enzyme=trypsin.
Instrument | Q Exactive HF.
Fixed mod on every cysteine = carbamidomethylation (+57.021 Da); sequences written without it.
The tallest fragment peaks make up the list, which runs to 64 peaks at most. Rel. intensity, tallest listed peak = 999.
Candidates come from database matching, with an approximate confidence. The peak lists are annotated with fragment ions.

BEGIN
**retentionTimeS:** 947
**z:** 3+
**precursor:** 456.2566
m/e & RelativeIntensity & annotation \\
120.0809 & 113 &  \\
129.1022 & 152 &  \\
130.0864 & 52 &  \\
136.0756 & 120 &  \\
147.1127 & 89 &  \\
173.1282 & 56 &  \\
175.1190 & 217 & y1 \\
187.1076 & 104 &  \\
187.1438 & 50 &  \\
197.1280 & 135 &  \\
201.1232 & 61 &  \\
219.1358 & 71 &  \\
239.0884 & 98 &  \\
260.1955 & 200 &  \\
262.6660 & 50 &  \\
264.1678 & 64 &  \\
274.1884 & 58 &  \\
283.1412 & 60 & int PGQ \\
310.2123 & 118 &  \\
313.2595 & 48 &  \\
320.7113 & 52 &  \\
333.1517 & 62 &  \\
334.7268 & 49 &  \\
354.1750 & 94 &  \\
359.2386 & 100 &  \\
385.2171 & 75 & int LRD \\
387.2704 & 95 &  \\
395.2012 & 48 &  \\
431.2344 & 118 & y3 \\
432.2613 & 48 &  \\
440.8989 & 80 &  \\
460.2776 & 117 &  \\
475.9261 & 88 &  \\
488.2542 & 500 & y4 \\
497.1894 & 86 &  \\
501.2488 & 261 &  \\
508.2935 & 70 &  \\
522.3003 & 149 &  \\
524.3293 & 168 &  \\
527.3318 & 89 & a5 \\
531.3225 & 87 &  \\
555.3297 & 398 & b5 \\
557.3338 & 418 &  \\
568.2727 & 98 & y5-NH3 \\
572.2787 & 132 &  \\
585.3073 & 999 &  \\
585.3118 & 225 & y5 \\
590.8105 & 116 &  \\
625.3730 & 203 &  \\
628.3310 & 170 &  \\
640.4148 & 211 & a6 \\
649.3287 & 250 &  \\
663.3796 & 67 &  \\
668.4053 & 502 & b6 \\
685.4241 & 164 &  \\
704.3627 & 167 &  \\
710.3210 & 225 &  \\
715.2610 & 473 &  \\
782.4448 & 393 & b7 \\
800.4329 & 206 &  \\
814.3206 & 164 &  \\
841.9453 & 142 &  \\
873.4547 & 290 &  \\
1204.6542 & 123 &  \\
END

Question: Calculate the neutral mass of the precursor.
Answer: The expression (m/z − 1.00728) × 3 evaluates to 1365.748 Da.

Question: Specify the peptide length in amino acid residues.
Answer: 12 residues in total.

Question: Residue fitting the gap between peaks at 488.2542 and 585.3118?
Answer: The spacing comes out at 97.0576. That corresponds to proline (P), residue mass 97.0528.

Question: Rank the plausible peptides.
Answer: ALRDVLNPGQQR
Confidence in the match: very strong

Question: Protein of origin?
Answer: Uncharacterized protein (CHLRE_14g616700v5, A0A2K3CXM6), residues 691 to 702 (shared; other genes: 1).

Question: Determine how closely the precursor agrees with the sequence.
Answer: By calculation the m/z is 456.2565, which means an error of +0.2 ppm.

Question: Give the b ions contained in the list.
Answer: b5, b6 and b7.